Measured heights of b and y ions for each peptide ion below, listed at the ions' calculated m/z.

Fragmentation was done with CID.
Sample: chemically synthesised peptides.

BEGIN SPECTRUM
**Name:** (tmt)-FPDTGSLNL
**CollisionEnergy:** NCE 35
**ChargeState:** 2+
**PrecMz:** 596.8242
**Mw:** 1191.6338
1061.55 [8] b8
947.50 [100] b7
834.42 [70] b6
816.41 [43] y8
747.39 [17] b5
690.37 [14] b4
604.33 [8] y6
589.32 [29] b3
503.28 [37] y5
474.29 [50] b2
446.26 [4] y4
377.24 [26] b1
359.23 [9] y3
246.14 [34] y2
END SPECTRUM

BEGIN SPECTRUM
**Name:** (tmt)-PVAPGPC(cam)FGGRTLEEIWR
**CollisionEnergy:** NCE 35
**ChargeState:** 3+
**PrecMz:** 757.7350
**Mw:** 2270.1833
1169.60 [2] b10
1112.58 [3] b9
1055.55 [5] b8
1049.04 [37] b17²⁺
972.99 [21] y17²⁺
956.00 [31] b16²⁺
946.50 [18] y7
923.46 [43] y16²⁺
908.49 [10] b7
899.46 [100] b15²⁺
887.94 [92] y15²⁺
845.45 [8] y6
839.41 [5] y14²⁺
834.94 [51] b14²⁺
810.90 [9] y13²⁺
770.42 [5] b13²⁺
732.37 [15] y5
713.88 [13] b12²⁺
682.36 [10] y11²⁺
663.35 [14] b11²⁺
651.40 [25] b5
608.83 [5] y10²⁺
603.32 [47] y4
594.38 [5] b4
580.31 [1] y9²⁺
551.80 [2] y8²⁺
497.33 [41] b3
474.28 [21] y3
426.29 [26] b2
423.23 [1] y6²⁺
361.20 [5] y2
327.22 [3] b1
END SPECTRUM

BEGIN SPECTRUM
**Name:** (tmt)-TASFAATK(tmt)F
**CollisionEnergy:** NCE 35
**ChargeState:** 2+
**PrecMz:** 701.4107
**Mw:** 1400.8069
1071.60 [45] y8
1000.57 [50] y7
913.53 [33] y6
879.48 [19] b7
778.43 [29] b6
766.47 [47] y5
707.39 [21] b5
695.43 [19] y4
636.36 [34] b4
624.39 [37] y3
618.87 [100] b8²⁺
523.34 [21] y2
489.29 [29] b3
402.26 [21] b2
331.22 [19] b1
END SPECTRUM

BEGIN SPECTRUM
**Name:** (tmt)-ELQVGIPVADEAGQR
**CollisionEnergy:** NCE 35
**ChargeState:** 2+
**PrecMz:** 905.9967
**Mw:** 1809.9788
1636.87 [7] b14
1508.82 [1] b13
1452.78 [18] y14
1451.79 [4] b12
1380.76 [11] b11
1339.70 [12] y13
1251.71 [33] b10
1211.64 [28] y12
1136.69 [5] b9
1112.57 [57] y11
1065.65 [9] b8
1055.55 [9] y10
966.58 [2] b7
942.46 [100] y9
869.53 [96] b6
845.41 [3] y8
756.45 [54] b5
746.34 [9] y7
699.42 [35] b4
675.31 [5] y6
670.35 [1] y13²⁺
600.36 [52] b3
560.28 [51] y5
556.79 [2] y11²⁺
472.30 [17] b2
471.74 [2] y9²⁺
431.24 [17] y4
360.20 [4] y3
359.21 [18] b1
END SPECTRUM

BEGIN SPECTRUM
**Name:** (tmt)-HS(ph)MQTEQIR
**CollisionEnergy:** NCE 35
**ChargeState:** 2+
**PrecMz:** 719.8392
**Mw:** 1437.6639
1264.56 [21] b8
1151.48 [8] b7
1072.45 [22] y8
1023.42 [8] b6
905.45 [100] y7
894.37 [4] b5
793.33 [19] b4
774.41 [24] y6
665.27 [28] b3
646.35 [38] y5
632.78 [24] b8²⁺
576.24 [21] b7²⁺
545.30 [29] y4
536.73 [11] y8²⁺
534.23 [19] b2
512.21 [6] b6²⁺
453.23 [2] y7²⁺
447.69 [9] b5²⁺
416.26 [35] y3
397.17 [5] b4²⁺
387.71 [6] y6²⁺
367.23 [34] b1
288.20 [12] y2
273.16 [3] y4²⁺
END SPECTRUM

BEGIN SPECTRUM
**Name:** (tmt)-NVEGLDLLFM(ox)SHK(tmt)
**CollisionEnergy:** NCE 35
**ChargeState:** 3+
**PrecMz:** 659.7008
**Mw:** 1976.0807
1230.69 [17] b9
1083.62 [50] b8
970.54 [67] b7
894.47 [25] y5
857.46 [100] b6
747.40 [33] y4
742.43 [8] b5
629.35 [17] b4
600.37 [75] y3
572.32 [17] b3
513.33 [58] y2
504.28 [8] y6²⁺
376.28 [58] y1
374.20 [17] y4²⁺
300.69 [17] y3²⁺
257.17 [17] y2²⁺
END SPECTRUM

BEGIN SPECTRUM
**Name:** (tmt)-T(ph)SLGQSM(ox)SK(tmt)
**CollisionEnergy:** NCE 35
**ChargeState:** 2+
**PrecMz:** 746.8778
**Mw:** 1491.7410
1117.48 [3] b8
1082.57 [3] y8
883.41 [14] b6
882.46 [2] y6
697.38 [100] y4
668.32 [2] b4
611.30 [3] b3
610.34 [10] y3
441.73 [2] y6²⁺
411.18 [3] b1
376.28 [7] y1
END SPECTRUM

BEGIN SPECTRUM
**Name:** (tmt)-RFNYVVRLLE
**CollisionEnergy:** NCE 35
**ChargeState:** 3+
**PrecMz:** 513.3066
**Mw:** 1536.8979
1005.57 [4] y8
909.51 [2] b5
891.53 [11] y7
810.45 [4] b4
728.47 [33] y6
695.93 [29] b9²⁺
647.38 [4] b3
639.39 [13] b8²⁺
629.40 [69] y5
582.85 [7] b7²⁺
576.82 [4] y9²⁺
530.33 [13] y4
504.80 [24] b6²⁺
503.29 [18] y8²⁺
455.26 [100] b5²⁺
446.27 [7] y7²⁺
405.73 [16] b4²⁺
386.27 [7] b1
374.23 [4] y3
324.19 [9] b3²⁺
315.20 [13] y5²⁺
261.14 [9] y2
193.64 [4] b1²⁺
148.06 [4] y1
END SPECTRUM

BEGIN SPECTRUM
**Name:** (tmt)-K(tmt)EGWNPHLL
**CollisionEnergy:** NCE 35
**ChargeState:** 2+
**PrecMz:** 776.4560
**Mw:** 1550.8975
1073.61 [28] b5
965.48 [1] y8
959.57 [6] b4
836.44 [2] y7
716.47 [5] b2
710.91 [100] b8²⁺
654.37 [100] b7²⁺
587.43 [5] b1
585.84 [9] b6²⁺
537.31 [15] b5²⁺
480.29 [2] b4²⁺
479.30 [8] y4
382.24 [3] y3
END SPECTRUM

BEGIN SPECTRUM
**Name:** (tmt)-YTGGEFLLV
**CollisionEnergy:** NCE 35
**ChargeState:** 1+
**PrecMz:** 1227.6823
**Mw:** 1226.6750
1110.60 [92] b8
997.52 [100] b7
884.44 [58] b6
737.37 [35] b5
608.32 [4] b4
551.30 [3] b3
494.28 [3] b2
393.23 [3] b1
END SPECTRUM

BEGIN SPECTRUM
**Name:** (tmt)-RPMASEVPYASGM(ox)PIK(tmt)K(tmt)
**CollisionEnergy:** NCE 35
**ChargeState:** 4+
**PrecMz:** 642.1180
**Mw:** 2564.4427
1000.54 [28] b7
901.48 [11] b6
832.99 [11] y11²⁺
811.90 [6] b13²⁺
783.46 [100] y10²⁺
738.38 [11] b12²⁺
734.93 [11] y9²⁺
709.87 [6] b11²⁺
666.35 [17] b10²⁺
653.40 [22] y8²⁺
630.83 [17] b9²⁺
376.28 [6] y1
END SPECTRUM

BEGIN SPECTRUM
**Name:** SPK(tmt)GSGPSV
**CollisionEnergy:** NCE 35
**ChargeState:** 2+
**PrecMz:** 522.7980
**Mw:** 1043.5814
860.50 [8] y7
743.42 [100] b6
686.40 [65] b5
599.37 [26] b4
542.35 [50] b3
503.25 [31] y6
479.28 [24] y8²⁺
464.26 [64] b8²⁺
446.22 [90] y5
430.76 [7] y7²⁺
420.74 [16] b7²⁺
372.22 [3] b6²⁺
359.19 [35] y4
343.71 [2] b5²⁺
302.17 [58] y3
205.12 [8] y2
185.09 [9] b2
END SPECTRUM

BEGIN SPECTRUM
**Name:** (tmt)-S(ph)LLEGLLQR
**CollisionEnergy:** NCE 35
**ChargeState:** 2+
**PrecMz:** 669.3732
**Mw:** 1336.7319
1163.63 [13] b8
1035.57 [14] b7
941.58 [52] y8
922.48 [19] b6
828.49 [30] y7
809.40 [7] b5
752.38 [54] b4
715.41 [43] y6
623.34 [38] b3
586.37 [100] y5
529.35 [8] y4
510.25 [12] b2
471.29 [2] y8²⁺
416.26 [17] y3
397.17 [24] b1
303.18 [8] y2
END SPECTRUM